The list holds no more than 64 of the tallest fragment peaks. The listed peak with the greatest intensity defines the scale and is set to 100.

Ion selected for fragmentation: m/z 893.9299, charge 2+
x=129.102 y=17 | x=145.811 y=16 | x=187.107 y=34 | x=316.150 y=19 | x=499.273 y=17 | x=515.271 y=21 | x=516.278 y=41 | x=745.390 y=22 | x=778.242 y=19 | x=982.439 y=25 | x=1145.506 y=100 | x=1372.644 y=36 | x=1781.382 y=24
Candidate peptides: {"ISDVNIYTDYSPANSK": "very likely"}
Modified residues: none
Elemental formula: C78H119N19O29
Matched intensity: 61%
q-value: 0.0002
Precursor neutral mass: 1785.845 Da
Stretches of unproven order: I1-D3, N5-I6, T8-S11, P12-K16
Peak identities: 516.28 [y5] | 982.44 [y9] | 1145.51 [y10] | 1372.64 [y12] | 316.15 [b3] | 129.10 [y1-H2O]

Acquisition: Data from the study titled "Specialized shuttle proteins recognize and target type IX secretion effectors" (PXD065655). In terms of species, the sample is from Flavobacterium johnsoniae. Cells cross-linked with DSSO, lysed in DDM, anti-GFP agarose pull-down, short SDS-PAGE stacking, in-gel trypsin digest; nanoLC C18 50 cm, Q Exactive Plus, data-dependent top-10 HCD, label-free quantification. Proteins were subjected to digestion with trypsin. Measured on Q Exactive Plus. Where isotope peaks gave a fragment's charge, it was converted to its singly charged m/z.